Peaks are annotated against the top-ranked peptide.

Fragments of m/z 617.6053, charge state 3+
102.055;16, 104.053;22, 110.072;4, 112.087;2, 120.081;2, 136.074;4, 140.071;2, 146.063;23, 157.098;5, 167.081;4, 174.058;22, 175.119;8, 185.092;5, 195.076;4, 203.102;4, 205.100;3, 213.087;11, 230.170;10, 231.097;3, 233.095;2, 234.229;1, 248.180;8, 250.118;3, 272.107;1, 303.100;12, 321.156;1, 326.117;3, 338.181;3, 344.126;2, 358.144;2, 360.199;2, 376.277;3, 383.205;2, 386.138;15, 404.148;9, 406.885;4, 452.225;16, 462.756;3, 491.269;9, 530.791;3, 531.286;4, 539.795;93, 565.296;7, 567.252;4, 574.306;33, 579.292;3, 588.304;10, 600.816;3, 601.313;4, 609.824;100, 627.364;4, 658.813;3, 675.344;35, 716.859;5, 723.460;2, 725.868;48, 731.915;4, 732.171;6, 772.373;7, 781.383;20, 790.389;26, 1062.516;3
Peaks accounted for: 175.119 is y1, 338.181 is y2, 452.225 is y3, 567.252 is y4, 462.756 is y5++, 491.269 is y6++, 539.795 is y7++, 658.813 is y9++, 174.058 is b1, 303.100 is b2, 404.148 is b3, 321.156 is y2-NH3, 530.791 is y7-H2O++, 531.286 is y7-NH3++, 574.306 is y8-H3PO4++, 609.824 is y9-H3PO4++, 675.344 is y10-H3PO4++, 725.868 is y11-H3PO4++, 790.389 is y12-H3PO4++, 386.138 is b3-H2O, 146.063 is a1, 203.102 is internal ET-CO, 205.100 is internal TM-CO, 213.087 is internal ET-H2O, 231.097 is internal ET, 233.095 is internal TM, 627.364 is internal PGK[TMT6plex]D, 102.055 is immonium E, 104.053 is immonium M, 112.087 is immonium R-NH3, 136.074 is immonium Y, 230.170 is tag ion
Possible identities: {"[Acetyl]-METMAS[Phospho]PGK[TMT6plex]DNYR": 0.99}
Modified residues: acetylation on the N-terminus, phosphorylation on S6 and a TMT 6/10/11-plex tag on K9
Elemental formula: C71[13C]4H121N19[15N]O28PS2
Calculated monoisotopic mass: 1849.7943 Da
Share of listed intensity explained: 81%
Backbone bonds with an ion: 11 of 12
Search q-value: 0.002
Protein match: Importin subunit alpha-7 (KPNA6, O60684)
Position in protein: 1-13
Organism: Homo sapiens
Order not shown by the fragments: A5-S6

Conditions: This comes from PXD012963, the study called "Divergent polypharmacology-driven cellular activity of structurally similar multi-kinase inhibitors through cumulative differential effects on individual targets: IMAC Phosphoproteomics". Species of origin: Homo sapiens. Sample conditions: strain: NCI-H1155; material: cells; health: lung cancer cell line; dose: 1 µM; time: 3 h; extract: IMAC phosphopeptide enrichment; tmt channels: DMSO vehicle, foretinib, cabozantinib (duplicates each). Proteins were proteolysed with trypsin. The experiment used Q Exactive as its mass spectrometer.